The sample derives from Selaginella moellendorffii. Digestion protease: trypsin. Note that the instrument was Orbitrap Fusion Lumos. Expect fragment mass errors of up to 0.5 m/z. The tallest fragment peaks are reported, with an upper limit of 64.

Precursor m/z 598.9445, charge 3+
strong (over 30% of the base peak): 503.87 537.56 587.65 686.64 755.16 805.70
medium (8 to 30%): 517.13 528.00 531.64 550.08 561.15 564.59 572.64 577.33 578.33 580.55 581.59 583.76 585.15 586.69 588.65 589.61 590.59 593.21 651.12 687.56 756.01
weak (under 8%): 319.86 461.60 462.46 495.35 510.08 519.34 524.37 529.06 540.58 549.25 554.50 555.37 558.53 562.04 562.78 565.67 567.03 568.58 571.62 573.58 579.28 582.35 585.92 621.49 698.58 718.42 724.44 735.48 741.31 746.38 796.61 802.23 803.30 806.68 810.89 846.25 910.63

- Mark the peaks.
  528.00 y9²⁺, 585.15 y10²⁺ +D, 686.64 y12²⁺ +AM, 755.16 y13²⁺ +H, 503.87 y13³⁺, 805.70 y14²⁺ +T, 537.56 y14³⁺, 561.15 y15³⁺ +A, 495.35 b5, 741.31 b7 +MD, 810.89 b15²⁺, 651.12 y11²⁺ or b13²⁺, 593.21 prec-H2O³⁺

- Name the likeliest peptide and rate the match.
  NATHAMDSTVEGSYRR
Probability: 99%

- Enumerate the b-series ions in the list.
  b5, b7 and b15.

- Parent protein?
  Uncharacterized protein (SELMODRAFT_428388, D8T2M9), residues 176 to 191.

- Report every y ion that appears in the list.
  y9, y10, y12, y13, y14 and y15.